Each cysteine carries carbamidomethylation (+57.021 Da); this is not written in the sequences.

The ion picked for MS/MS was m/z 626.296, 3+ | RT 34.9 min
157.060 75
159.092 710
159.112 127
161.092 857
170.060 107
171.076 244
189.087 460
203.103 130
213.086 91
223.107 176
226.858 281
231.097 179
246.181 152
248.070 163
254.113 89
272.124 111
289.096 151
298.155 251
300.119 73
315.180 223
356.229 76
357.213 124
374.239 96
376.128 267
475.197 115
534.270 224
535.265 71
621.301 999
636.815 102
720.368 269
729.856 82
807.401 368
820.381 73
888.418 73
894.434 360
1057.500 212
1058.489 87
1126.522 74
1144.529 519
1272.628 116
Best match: TSTEWKSYSSVSCQVK
Certainty: 0.99
Modified residues: only the fixed ones
Formula: C80H125N21O29S
Monoisotopic mass: 1875.8673 Da
Share of listed intensity explained: 85%
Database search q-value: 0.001
Observed mass: 1875.866 Da
Order taken from the database: T3-E4, V15-K16
Assigned peaks: 159.09: immonium W | 161.09: a2 | 171.08: b2-H2O | 189.09: b2 | 203.10: TE-CO internal | 213.09: TE-H2O internal | 231.10: TE internal | 246.18: y2 | 248.07: SC internal | 272.12: b3-H2O | 289.10: CQ internal | 315.18: WK internal | 356.23: y3-H2O | 357.21: y3-NH3 | 374.24: y3 | 376.13: SCQ internal | 475.20: VSCQ internal | 534.27: y4 | 621.30: y5 | 636.82: y11^2+ | 720.37: y6 | 729.86: y12^2+ | 807.40: y7 | 820.38: b7 | 888.42: y15^2+ | 894.43: y8 | 1057.50: y9 | 1126.52: y10-H2O | 1144.53: y10 | 1272.63: y11

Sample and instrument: The analysed material came from Equus caballus. Plasma lysed in Na2CO3 with inhibitors, sonicated, urea/thiourea denatured, reduced (DTT), alkylated (iodoacetamide), Lys-C/trypsin digested, lipids precipitated with formic acid, desalted; processed in batches of 12; LC-MS/MS on Orbitrap (Exactive Plus / Exploris 480). Experimental condition: health: non-pregnant; time: day 14 post-ovulation. The protein sample was treated with trypsin for digestion. The fragments were produced by HCD.